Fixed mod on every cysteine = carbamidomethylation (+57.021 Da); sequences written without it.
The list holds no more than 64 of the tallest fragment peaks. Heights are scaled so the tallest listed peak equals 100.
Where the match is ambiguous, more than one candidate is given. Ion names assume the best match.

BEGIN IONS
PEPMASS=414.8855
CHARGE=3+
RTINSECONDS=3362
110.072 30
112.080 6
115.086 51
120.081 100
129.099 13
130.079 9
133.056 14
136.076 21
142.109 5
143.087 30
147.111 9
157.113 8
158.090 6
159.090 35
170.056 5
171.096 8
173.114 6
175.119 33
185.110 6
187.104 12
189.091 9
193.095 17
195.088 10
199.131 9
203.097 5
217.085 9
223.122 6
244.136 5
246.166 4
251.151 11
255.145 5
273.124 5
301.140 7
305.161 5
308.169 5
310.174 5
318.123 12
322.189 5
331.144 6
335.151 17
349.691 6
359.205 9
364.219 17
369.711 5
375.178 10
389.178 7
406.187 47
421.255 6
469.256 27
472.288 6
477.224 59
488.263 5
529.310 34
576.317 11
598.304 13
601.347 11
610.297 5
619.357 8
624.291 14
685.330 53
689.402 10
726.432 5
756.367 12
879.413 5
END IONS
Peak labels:
- 175.119: y1
- 335.151: y2
- 406.187: y3
- 477.224: y4
- 624.291: y5
- 879.413: y8
- 421.255: b4
- 619.357: b6
- 158.090: y1-17
- 318.123: y2-17
- 601.347: b6-18
- 110.072: imm(H)
- 120.081: imm(F)
Proposed peptides:
* ILHGPTFAACR | 0.99
Modified residues: only the fixed ones
Elemental formula: C55H87N17O14S
Calculated mass: 1241.6339 Da
Error: +0.6 ppm
Intensity explained: 37%
Protein: Mucin-5B (MUC5B, Q9HC84)
Organism: Homo sapiens
Precursor neutral mass: 1241.635 Da
Peptide ends: one end was not made by the enzyme

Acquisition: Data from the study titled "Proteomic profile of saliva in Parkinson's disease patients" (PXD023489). Sample from Homo sapiens. The study asks whether the salivary proteome differs between Parkinson's disease patients and age- and sex-matched healthy controls, as a potential source of biomarkers. Saliva from 24 patients and 15 controls was analysed by label-free LC-MS/MS, and upstream regulators were predicted. Conditions of this sample: material: saliva. The protein sample was treated with trypsin for digestion. Run on Q Exactive.